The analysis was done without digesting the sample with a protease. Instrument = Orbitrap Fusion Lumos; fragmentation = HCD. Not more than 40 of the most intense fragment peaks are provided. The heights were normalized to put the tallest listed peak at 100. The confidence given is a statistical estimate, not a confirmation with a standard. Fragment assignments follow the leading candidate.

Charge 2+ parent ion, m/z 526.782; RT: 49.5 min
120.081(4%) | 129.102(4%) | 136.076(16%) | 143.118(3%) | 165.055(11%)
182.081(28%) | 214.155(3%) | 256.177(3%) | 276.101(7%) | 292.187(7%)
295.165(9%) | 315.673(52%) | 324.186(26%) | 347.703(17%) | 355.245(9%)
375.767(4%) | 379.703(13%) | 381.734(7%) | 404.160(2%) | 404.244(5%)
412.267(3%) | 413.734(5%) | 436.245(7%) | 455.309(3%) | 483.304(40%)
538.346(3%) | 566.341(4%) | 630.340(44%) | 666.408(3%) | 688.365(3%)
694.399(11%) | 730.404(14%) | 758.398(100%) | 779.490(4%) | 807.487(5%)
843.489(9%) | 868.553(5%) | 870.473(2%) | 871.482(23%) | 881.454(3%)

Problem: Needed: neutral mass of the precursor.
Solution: From (m/z − 1.00728) × 2 we get 1051.549 Da.

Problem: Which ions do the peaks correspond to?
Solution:
182.081 → y1+
295.165 → y2+
256.177 → b2+
355.245 → b3+
412.267 → b4+
483.304 → b5+
630.340 → b6+
315.673 → b6++
758.398 → b7+
379.703 → b7++
871.482 → b8+
436.245 → b8++
566.341 → b6-CH4SO+
694.399 → b7-CH4SO+
807.487 → b8-CH4SO+
455.309 → a5+
730.404 → a7+
843.489 → a8+
276.101 → M(+15.99)Q internal
404.160 → GAM(+15.99)Q internal
136.076 → Imm-Y

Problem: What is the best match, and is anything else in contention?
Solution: {"RVVGAM(+15.99)QLY": "99%"}

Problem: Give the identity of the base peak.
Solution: Ion b7+ is the peak at m/z 758.398: the first 7 residues (RVVGAMQ), charge 1+.

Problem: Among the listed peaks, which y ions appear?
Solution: y1 and y2.

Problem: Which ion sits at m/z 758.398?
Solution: That's b7+ at m/z 758.398, in other words the first 7 residues (RVVGAMQ), charge 1+.